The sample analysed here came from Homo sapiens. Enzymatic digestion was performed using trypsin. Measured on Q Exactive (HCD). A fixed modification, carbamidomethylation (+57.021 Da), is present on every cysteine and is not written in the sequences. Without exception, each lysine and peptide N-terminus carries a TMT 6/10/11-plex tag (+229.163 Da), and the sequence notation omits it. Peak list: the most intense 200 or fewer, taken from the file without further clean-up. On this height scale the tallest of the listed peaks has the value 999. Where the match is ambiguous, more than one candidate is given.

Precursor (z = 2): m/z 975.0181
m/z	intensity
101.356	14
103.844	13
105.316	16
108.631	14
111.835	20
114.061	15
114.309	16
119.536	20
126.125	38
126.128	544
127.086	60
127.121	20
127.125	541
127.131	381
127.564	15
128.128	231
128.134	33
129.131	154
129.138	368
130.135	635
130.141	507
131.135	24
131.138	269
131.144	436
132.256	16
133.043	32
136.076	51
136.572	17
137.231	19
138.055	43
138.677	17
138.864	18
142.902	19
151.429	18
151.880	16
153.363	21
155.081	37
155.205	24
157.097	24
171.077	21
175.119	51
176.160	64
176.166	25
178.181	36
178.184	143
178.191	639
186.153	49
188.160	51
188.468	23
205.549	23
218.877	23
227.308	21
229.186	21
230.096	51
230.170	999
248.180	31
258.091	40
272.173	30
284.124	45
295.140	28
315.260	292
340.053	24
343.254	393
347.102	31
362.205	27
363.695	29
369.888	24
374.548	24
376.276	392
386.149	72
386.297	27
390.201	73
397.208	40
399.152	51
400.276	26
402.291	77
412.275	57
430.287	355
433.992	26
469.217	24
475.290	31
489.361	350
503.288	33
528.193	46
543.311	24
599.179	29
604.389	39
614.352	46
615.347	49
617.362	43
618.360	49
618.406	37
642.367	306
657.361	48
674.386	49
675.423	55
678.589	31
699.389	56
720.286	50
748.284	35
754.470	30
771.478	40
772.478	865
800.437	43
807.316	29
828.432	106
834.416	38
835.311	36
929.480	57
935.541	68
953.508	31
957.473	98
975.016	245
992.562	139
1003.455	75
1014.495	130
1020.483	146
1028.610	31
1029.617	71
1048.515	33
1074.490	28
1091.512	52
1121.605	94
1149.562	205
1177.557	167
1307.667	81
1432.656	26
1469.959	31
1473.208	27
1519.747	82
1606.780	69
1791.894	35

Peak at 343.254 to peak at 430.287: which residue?
Gap 87.033: serine (S), residue mass 87.032.

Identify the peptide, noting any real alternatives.
1) ISPDGEEGYPGELK: 99%

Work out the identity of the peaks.
tag reporter = 126.125; tag reporter = 126.128; int PG-CO = 127.086; tag reporter = 127.121; tag reporter = 127.125; tag reporter = 127.131; tag reporter = 128.128; tag reporter = 128.134; tag reporter = 129.131; tag reporter = 129.138; tag reporter = 130.135; tag reporter = 130.141; tag reporter = 131.135; tag reporter = 131.138; tag reporter = 131.144; imm(Y) = 136.076; int PG = 155.081; whole tag = 230.170; int PGE = 284.124; a1 = 315.260; b1 = 343.254; y1 = 376.276; int PGEL = 397.208; int PDGE = 399.152; a2 = 402.291; b2-H2O = 412.275; b2 = 430.287; y2 = 489.361; int PDGEE = 528.193; y3 = 618.406; b4 = 642.367; y4 = 675.423; b5 = 699.389; y5-H2O = 754.470; y5 = 772.478; a6 = 800.437; b6 = 828.432; a7 = 929.480; y6 = 935.541; b7 = 957.473; precursor^2 = 975.016; y7 = 992.562; b8 = 1014.495; y8 = 1121.605; a9 = 1149.562; b9 = 1177.557; y10 = 1307.667; y12 = 1519.747; y13 = 1606.780

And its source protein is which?
Galactose mutarotase (GALM, Q96C23), residues 132 to 145.

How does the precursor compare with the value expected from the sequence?
theoretical_mz=975.0170; error=+1.1 ppm.

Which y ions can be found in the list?
y1, y2, y3, y4, y5, y6, y7, y8, y10, y12 and y13.

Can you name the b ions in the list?
b1, b2, b4, b5, b6, b7, b8 and b9.